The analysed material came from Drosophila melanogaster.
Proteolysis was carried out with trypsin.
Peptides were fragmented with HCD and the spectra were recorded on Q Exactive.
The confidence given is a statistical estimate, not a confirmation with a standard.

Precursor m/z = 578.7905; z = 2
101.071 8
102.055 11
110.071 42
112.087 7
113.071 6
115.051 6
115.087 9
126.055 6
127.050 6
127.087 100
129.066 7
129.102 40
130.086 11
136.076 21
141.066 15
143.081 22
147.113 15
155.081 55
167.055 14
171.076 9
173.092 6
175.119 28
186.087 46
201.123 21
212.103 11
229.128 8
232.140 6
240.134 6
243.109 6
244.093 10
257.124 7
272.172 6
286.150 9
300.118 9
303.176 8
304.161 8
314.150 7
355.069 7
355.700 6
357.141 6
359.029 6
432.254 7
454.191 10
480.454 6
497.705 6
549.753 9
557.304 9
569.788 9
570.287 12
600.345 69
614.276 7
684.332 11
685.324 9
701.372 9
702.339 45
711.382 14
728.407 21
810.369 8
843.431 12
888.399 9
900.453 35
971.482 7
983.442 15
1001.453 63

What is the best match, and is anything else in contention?
GGAAGDQPASGLR
Assignment confidence: firm, 99%
Close rivals: nothing close

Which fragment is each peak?
| m/z | ion |
|---|---|
| 600.35 | y6 |
| 186.09 | b3 |
| 900.45 | y9 |
| 175.12 | y1 |
| 728.41 | y7 |
| 711.38 | y7-NH3 |
| 570.29 | precursor-H2O++ isotope |
| 843.43 | y8 |
| 244.09 | internal AGD |
| 569.79 | precursor-H2O++ |
| 286.15 | a5 |
| 229.13 | a4 |
| 101.07 | immonium Q |
| 432.25 | y4 |
| 112.09 | immonium R-NH3 |
| 971.48 | y10 |
| 314.15 | b5 |
| 257.12 | b4 |
| 115.05 | b2 |
| 355.70 | y7-H2O++ |